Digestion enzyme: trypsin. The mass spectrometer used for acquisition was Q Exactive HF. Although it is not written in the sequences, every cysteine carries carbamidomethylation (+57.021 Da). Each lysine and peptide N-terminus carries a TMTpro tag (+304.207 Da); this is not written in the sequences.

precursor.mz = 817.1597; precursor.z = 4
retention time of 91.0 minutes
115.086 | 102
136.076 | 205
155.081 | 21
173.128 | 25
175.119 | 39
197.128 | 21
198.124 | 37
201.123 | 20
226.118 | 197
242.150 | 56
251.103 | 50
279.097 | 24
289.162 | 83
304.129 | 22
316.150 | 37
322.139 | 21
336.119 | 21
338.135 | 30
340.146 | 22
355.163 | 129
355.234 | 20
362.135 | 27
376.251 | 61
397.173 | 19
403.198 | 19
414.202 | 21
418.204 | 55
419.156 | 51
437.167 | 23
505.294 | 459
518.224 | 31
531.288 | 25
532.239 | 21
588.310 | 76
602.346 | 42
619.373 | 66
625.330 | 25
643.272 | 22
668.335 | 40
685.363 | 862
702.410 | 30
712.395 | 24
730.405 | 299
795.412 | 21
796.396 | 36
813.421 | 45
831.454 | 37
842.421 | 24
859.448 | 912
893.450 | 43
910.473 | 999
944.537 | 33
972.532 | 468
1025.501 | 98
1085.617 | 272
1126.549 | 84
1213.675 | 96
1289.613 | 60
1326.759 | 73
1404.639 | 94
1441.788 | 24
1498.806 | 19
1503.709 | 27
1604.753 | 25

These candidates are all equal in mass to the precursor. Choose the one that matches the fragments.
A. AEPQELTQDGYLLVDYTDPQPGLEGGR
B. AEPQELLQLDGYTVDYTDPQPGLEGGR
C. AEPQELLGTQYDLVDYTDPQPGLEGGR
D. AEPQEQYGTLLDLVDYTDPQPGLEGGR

B, i.e. AEPQELLQLDGYTVDYTDPQPGLEGGR. Matching b and y ions: 19 for A, 25 for B, 20 for C and 18 for D.

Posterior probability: 0.99
Fragment matches:
mz,ion
910.473,y9+
859.448,b5+
685.363,y7+
972.532,b6+
505.294,b2+
730.405,b4+
1085.617,b7+
136.076,Y immonium
226.118,int. PQ
355.163,int. EPQ
1025.501,y10+
1213.675,b8+
1404.639,y13+
1126.549,y11+
289.162,y3+
588.310,y6+
1326.759,b9+
376.251,b1+
1289.613,y12+
242.150,int. LQ
418.204,y4+
251.103,int. DY-CO
813.421,y8+
893.450,y9-NH3+
602.346,b3+
668.335,y7-NH3+
175.119,y1+
316.150,int. TVD
198.124,int. PQ-CO
831.454,a5+
796.396,y8-NH3+
944.537,a6+
702.410,a4+
1503.709,y14+
1604.753,y15+
173.128,int. TV-CO
531.288,y5+
279.097,int. DY
712.395,b4-H2O+
842.421,b5-NH3+
1441.788,b10+
437.167,int. DGYT
304.129,int. GYT-H2O
336.119,int. DGY
155.081,int. PG
795.412,y8-H2O+
322.139,int. GYT
201.123,int. TV
355.234,int. LLQ
1498.806,b11+